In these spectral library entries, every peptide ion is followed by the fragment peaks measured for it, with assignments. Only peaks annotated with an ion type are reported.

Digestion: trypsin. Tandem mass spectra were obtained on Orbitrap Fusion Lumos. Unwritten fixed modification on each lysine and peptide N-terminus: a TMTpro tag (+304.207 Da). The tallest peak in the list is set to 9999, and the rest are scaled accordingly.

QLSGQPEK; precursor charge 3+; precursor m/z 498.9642
* (209.092, 494) internal-PE-H2O
* (227.103, 620) internal-PE
* (273.119, 614) internal-SGQ
* (305.215, 1709) cleaved tag
* (339.211, 3841) y3 2+
* (405.278, 1040) a1
* (433.274, 9557) b1
* (451.320, 9999) y1
* (518.363, 872) a2
* (546.358, 6132) b2
* (562.353, 1168) y2-H2O
* (580.363, 5121) y2
* (605.394, 490) a3
* (615.380, 660) b3-H2O
* (633.390, 3151) b3
* (672.402, 539) b4-H2O
* (677.416, 7468) y3
* (690.411, 2426) b4
* (790.474, 963) a5
* (818.468, 1849) b5
Certainty: very strong, 99%

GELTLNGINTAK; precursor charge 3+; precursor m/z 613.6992
* (215.138, 356) internal-LT
* (216.097, 1153) internal-NT
* (228.134, 641) internal-LN
* (285.155, 1395) internal-LNG
* (305.215, 1105) cleaved tag
* (360.223, 1183) y4-H2O 2+
* (360.715, 433) y4-NH3 2+
* (362.235, 690) b1
* (451.319, 9413) y1
* (463.287, 409) a2
* (491.278, 2856) b2
* (522.356, 7680) y2
* (576.367, 865) a3
* (604.362, 4699) b3
* (623.405, 3264) y3
* (677.412, 929) a4
* (687.397, 5732) b4-H2O
* (705.409, 9999) b4
* (719.436, 1598) y4-H2O
* (720.422, 1774) y4-NH3
* (737.447, 6664) y4
* (790.501, 658) a5
* (800.479, 1355) b5-H2O
* (818.493, 2959) b5
* (850.535, 342) y5
* (932.533, 2164) b6
* (971.551, 908) b7-H2O
* (989.556, 6069) b7
* (1074.642, 426) a8
* (1102.642, 851) b8
Certainty: very strong, 99%

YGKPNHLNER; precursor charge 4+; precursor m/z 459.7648
* (110.071, 4001) Imm-H
* (175.119, 2099) y1
* (212.103, 524) internal-PN
* (223.155, 236) internal-HL-CO
* (251.149, 232) internal-HL
* (287.135, 340) y2-NH3
* (304.161, 675) y2
* (305.214, 2323) cleaved tag
* (334.677, 2223) y5 2+
* (383.186, 393) y6-NH3 2+
* (391.698, 426) y6 2+
* (418.204, 4760) y3
* (431.710, 1324) y7-NH3 2+
* (440.224, 1209) y7 2+
* (455.508, 1528) precursor-NH3 4+
* (455.759, 1217) precursor-NH3 4+ isotope
* (468.278, 1361) b1
* (479.304, 9999) b3 2+
* (490.330, 1003) internal-GK
* (525.299, 1171) b2
* (531.288, 7001) y4
* (584.852, 6645) b5 2+
* (651.319, 458) y5-NH3
* (653.387, 792) b6 2+
* (668.347, 2356) y5
* (676.374, 561) y9-NH3 2+
* (684.885, 662) y9 2+
* (705.329, 300) internal-PNHLNE
* (765.362, 475) y6-NH3
* (782.390, 1291) y6
* (862.417, 1621) y7-NH3
* (879.441, 3693) y7
Certainty: very strong, 99%

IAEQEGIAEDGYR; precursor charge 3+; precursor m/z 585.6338
* (136.076, 563) Imm-Y
* (175.119, 1379) y1
* (201.087, 1018) internal-AE
* (221.092, 176) internal-GY
* (240.098, 916) internal-EQ-H2O
* (258.108, 995) internal-EQ
* (305.215, 755) cleaved tag
* (321.155, 540) y2-NH3
* (378.177, 385) y3-NH3
* (390.304, 1719) a1
* (395.203, 7382) y3
* (418.299, 7245) b1
* (461.341, 287) a2
* (489.336, 8495) b2
* (493.203, 581) y4-NH3
* (510.230, 2539) y4
* (560.254, 179) y10-H2O 2+
* (590.384, 1071) a3
* (618.379, 7856) b3
* (621.260, 511) y5-H2O
* (639.272, 3005) y5
* (692.299, 346) y6-H2O
* (693.287, 334) y6-NH3
* (710.309, 9999) y6
* (718.442, 545) a4
* (728.426, 421) b4-H2O
* (746.437, 3213) b4
* (823.393, 1349) y7
* (847.485, 177) a5
* (858.455, 146) b5-NH3
* (875.480, 1140) b5
* (880.414, 4423) y8
* (914.487, 266) b6-H2O
* (915.476, 696) b6-NH3
* (932.500, 3825) b6
* (991.446, 423) y9-H2O
* (1009.457, 1400) y9
* (1120.486, 212) y10-NH3
Certainty: very strong, 99%

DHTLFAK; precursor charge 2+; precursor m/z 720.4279
* (305.213, 2898) cleaved tag
* (420.241, 9999) b1
* (451.320, 5302) y1
* (522.356, 4954) y2
* (529.304, 1645) a2
* (557.298, 3249) b2
* (630.352, 1553) a3
* (640.338, 934) b3-H2O
* (658.347, 4344) b3
* (669.424, 5790) y3
* (711.425, 2956) precursor-H2O 2+
* (711.917, 922) precursor-NH3 2+
* (743.437, 1085) a4
* (771.431, 4225) b4
* (782.508, 3922) y4
* (883.556, 2714) y5
* (900.489, 510) b5-H2O
* (918.500, 5462) b5
* (989.537, 3125) b6
* (1002.606, 823) y6-H2O
* (1020.615, 4964) y6
Certainty: very strong, 99%

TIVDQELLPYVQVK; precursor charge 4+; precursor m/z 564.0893
* (136.075, 652) Imm-Y
* (215.103, 620) internal-VD
* (228.134, 720) internal-VQ
* (233.128, 2534) internal-PY-CO
* (244.092, 1340) internal-DQ
* (258.108, 788) internal-QE
* (261.123, 3249) internal-PY
* (305.214, 695) cleaved tag
* (360.191, 1522) internal-PYV
* (371.191, 410) internal-QEL
* (373.135, 1315) internal-DQE
* (406.262, 3552) b1
* (451.320, 9999) y1
* (486.219, 420) internal-DQEL
* (488.249, 1100) internal-PYVQ
* (491.351, 754) a2
* (501.333, 774) b2-H2O
* (519.348, 8046) b2
* (550.388, 5668) y2
* (618.414, 5854) b3
* (660.435, 468) y3-H2O
* (661.419, 1754) y3-NH3
* (678.446, 3139) y3
* (733.441, 3156) b4
* (760.489, 159) y4-NH3
* (777.514, 1611) y4
* (833.501, 132) a5
* (861.501, 1064) b5
* (940.577, 384) y5
* (962.542, 151) a6
* (972.528, 298) b6-H2O
* (973.524, 349) b6-NH3
* (990.542, 2654) b6
* (1020.605, 142) y6-NH3
* (1037.634, 586) y6
* (1075.629, 148) a7
* (1085.613, 216) b7-H2O
* (1103.623, 1293) b7
* (1216.710, 871) b8
Certainty: very strong, 99%